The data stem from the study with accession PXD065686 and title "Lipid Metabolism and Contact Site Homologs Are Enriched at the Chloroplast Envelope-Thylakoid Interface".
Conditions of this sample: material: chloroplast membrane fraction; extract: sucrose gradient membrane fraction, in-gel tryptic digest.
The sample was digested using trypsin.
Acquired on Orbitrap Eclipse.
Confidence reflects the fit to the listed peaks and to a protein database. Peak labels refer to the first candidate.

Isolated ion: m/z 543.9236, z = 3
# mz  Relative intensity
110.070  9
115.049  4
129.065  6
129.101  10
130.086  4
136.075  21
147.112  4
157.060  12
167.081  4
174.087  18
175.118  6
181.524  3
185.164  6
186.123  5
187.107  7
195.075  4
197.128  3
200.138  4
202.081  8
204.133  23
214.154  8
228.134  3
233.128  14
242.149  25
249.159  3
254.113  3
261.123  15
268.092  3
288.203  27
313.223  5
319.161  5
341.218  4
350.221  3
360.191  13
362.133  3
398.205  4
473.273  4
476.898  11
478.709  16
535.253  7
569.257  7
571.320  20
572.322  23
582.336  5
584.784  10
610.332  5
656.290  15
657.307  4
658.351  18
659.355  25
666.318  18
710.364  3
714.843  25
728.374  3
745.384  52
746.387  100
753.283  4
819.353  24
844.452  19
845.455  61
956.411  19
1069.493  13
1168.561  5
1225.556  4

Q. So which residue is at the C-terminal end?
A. K, lysine.

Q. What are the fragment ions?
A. y1 +K (147.112), y2 +G (204.133), y3 +D (319.161), y5 +SY (569.257), y6 +S (656.290), y7 +Y (819.353), y8 +H (956.411), y8^2 (478.709), y9 +L (1069.493), y9^2 (535.253), y10 +V (1168.561), y10^2 (584.784), y11^2 +Y (666.318), y12^2 +P (714.843), y12^3 (476.898), b2 +NS (202.081), y1-18 (129.101), y1-17 (130.086), y2-18 (186.123), y2-17 (187.107), y11-18^2 (657.307), a2 (174.087), internal VLH (350.221), internal PYV (360.191), internal PYVL (473.273), internal PYVLH (610.332), H immonium (110.070), Y immonium (136.075)

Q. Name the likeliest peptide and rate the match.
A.
1. NSPYVLHYSSYDGK (firm, 99%)
Likely also present: AGIVSSPADLR (2+, m/z 543.30): b2 (129.065), y1 (175.118), b3 (242.149), y2 (288.203), b4 (341.218), y5 (571.320), y6 (658.351), y7 (745.384), y8 (844.452)